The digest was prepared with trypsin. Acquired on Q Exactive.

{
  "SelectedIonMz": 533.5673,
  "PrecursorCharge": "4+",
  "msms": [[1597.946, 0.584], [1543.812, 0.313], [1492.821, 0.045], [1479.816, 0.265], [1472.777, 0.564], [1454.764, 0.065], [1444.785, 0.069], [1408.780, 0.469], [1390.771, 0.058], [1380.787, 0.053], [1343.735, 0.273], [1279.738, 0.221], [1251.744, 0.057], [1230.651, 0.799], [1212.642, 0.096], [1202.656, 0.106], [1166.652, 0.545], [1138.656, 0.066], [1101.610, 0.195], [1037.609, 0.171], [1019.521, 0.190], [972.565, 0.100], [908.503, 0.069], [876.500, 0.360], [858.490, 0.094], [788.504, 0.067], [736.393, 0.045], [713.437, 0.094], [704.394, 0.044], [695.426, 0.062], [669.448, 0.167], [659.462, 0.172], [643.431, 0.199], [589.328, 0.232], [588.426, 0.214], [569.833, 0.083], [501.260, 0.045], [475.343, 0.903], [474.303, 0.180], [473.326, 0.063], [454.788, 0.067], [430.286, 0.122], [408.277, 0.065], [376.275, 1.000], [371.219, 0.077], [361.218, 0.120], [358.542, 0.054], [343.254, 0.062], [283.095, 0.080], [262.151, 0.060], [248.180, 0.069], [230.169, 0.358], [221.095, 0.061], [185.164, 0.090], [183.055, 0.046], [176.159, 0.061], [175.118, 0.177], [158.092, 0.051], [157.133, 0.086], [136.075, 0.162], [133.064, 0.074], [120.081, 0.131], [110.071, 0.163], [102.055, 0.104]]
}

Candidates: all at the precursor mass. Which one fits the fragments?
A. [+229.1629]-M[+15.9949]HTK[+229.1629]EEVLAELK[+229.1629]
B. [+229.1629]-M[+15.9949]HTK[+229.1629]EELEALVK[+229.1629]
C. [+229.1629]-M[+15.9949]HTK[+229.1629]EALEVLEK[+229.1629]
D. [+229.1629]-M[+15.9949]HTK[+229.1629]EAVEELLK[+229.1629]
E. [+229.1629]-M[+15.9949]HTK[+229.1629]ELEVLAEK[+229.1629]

It's B: [+229.1629]-M[+15.9949]HTK[+229.1629]EELEALVK[+229.1629]. How many b and y ions match? 4 for A, 11 for B, 3 for C, 3 for D and 5 for E.

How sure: confident, 98%
Marked peaks:
imm E 102.055
imm H 110.071
whole tag 230.169
y1 376.275
y2 475.343
y3 588.426
y4 659.462
y5 788.504
b4 972.565
b5-CH4SO 1037.609
b5 1101.610
b6-CH4SO 1166.652
a6 1202.656
b6-H2O 1212.642
b6 1230.651
b7-CH4SO 1279.738
b7 1343.735
b8-CH4SO 1408.780
a8 1444.785
b8-H2O 1454.764
b8 1472.777
b9-CH4SO 1479.816
b9 1543.812